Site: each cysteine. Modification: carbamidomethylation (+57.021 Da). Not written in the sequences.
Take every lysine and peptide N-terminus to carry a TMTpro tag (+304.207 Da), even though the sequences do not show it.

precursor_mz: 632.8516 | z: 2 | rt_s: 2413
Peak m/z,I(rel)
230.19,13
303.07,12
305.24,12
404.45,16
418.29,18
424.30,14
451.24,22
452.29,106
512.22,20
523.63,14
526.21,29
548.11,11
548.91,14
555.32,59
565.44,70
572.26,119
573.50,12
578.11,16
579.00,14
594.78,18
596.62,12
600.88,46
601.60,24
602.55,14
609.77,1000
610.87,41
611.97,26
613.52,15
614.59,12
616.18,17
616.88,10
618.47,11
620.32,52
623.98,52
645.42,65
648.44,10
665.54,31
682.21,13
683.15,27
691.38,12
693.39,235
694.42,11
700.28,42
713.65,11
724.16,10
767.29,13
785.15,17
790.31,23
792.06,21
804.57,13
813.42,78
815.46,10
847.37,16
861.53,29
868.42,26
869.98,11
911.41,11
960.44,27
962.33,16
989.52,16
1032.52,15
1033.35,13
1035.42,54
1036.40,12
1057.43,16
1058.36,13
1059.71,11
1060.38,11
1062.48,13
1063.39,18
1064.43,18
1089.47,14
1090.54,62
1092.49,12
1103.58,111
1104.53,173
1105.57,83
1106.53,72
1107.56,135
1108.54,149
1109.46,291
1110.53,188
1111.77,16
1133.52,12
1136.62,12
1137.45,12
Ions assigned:
y5	572.26
y6 +Q	700.28
y7 +L	813.42
b1 +F	452.29
b2 +L	565.44
b3 +Q	693.39
b4 +P	790.31
b7 +GS[+27.9949]Q	1090.54
y5-NH3	555.32
a3	665.54
p-H2O²⁺	623.98
b3+i	694.42
ID: FLQPGS[+27.9949]QR
Reliability: 0.90
PTMs: formylation on S6
Monoisotopic mass: 1263.6896 Da
Mass error: -0.8 ppm
Explained intensity: 21%
Bond coverage: 5 of 7
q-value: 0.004

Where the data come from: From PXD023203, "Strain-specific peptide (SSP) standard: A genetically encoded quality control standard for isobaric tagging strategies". The sample was taken from Mus musculus. The sample: material: liver; mixed channels: liver from 8 mouse strains (129S1/SvImJ, A/J, C57BL/6J, CAST/EiJ, NOD/ShiLtJ, NZO/HlLtJ, PWK/PhJ, WSB/EiJ). The digest was prepared with trypsin. Peptides were fragmented with CID and the spectra were recorded on Orbitrap Eclipse. Expect fragment mass errors of up to 0.5 m/z.